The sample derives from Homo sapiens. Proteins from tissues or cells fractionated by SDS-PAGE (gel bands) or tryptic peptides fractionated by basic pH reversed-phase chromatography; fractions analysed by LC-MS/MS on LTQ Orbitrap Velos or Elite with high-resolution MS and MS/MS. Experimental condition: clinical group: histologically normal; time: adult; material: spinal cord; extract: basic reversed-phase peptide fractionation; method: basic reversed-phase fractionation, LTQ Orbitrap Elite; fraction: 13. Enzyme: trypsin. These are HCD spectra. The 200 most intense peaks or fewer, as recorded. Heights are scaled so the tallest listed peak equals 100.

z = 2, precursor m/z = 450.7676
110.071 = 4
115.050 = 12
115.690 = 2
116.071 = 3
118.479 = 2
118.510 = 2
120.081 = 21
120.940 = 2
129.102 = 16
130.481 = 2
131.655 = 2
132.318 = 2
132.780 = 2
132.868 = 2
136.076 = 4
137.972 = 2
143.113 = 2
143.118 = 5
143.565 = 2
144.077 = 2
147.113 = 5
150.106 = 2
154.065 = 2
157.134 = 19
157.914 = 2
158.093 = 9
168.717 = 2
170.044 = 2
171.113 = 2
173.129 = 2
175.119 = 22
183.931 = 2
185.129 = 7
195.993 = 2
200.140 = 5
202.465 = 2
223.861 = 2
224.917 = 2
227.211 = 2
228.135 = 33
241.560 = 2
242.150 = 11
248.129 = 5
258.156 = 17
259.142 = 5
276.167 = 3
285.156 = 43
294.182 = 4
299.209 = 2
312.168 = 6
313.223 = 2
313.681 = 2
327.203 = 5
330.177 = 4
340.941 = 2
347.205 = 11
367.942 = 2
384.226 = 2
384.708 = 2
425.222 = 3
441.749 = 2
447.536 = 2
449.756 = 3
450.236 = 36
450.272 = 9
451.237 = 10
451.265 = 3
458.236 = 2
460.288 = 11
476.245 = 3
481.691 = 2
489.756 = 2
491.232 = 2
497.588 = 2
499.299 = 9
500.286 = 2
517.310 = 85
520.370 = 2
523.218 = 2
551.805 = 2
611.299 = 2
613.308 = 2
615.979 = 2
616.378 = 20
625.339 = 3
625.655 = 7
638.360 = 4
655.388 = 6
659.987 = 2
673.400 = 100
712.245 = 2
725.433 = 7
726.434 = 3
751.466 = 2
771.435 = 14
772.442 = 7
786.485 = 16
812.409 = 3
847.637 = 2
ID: [+43.0058]-ALGVGLATR (confidence 0.99)
Molecular formula: C38H69N13O12 | Precursor error: +2.0 ppm | From protein: Myelin P2 protein (PMP2, P02689) | Species: Homo sapiens | Precursor neutral mass: 899.521 Da | Order not fixed by the main ion series: none
Fragment ions: 115.05: b1, 143.12: LG-CO internal, 157.13: LA-CO internal, 158.09: y1-NH3, 171.11: LG internal, 175.12: y1, 185.13: LA internal, 200.14: a2, 228.14: b2, 242.15: GLA internal, 258.16: y2-H2O, 259.14: y2-NH3, 276.17: y2, 285.16: b3, 327.20: LGVG internal, 330.18: y3-NH3, 347.21: y3, 384.23: b4, 460.29: y4, 499.30: y5-H2O, 500.29: y5-NH3, 517.31: y5, 616.38: y6, 655.39: y7-H2O, 673.40: y7, 786.49: y8